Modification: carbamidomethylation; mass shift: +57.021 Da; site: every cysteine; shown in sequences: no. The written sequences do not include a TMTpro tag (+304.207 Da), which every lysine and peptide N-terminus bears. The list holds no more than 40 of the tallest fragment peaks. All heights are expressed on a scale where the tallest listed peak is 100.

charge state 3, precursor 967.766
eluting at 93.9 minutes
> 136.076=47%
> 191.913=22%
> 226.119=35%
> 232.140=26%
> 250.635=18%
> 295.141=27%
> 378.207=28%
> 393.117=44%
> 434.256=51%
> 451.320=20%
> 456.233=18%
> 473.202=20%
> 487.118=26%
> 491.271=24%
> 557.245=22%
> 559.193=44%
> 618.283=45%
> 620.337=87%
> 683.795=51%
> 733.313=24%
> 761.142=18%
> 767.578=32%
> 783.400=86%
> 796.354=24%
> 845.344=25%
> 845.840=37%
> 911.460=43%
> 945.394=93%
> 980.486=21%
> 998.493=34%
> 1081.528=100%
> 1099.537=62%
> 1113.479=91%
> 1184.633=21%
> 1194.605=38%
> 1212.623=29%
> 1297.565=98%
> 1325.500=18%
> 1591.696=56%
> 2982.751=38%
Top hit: EWYQSTIPQS[Phospho]PSPAPDDQEEGR, 0.98
Calculated monoisotopic mass: 2900.2827 Da | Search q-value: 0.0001 | Protein: 3',5'-cyclic-AMP phosphodiesterase 4D (Pde4d, Q01063) | Protein positions: 645-666
Assignments:
232.140	y2
618.283	y5
733.313	y6
945.394	y8
473.202	y8^2
1113.479	y10
557.245	y10^2
1297.565	y12
845.344	y15^2
434.256	b1
620.337	b2
783.400	b3
911.460	b4
998.493	b5
1099.537	b6
1212.623	b7
683.795	y13-H3PO4^2
1591.696	y15-H3PO4
796.354	y15-H3PO4^2
980.486	b5-H2O
1081.528	b6-H2O
1194.605	b7-H2O
1184.633	a7
226.119	internal-PQ
393.117	internal-PQS[Phospho]
136.076	imm(Y)
845.840	y15^2 13C

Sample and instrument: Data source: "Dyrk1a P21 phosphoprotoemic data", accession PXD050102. The sample originates from Mus musculus. Sample details: material: whole brain; time: postnatal day 21; extract: phosphopeptide immunoaffinity enrichment. The digesting enzyme was trypsin. MS2 spectra: HCD, acquired on Orbitrap Fusion.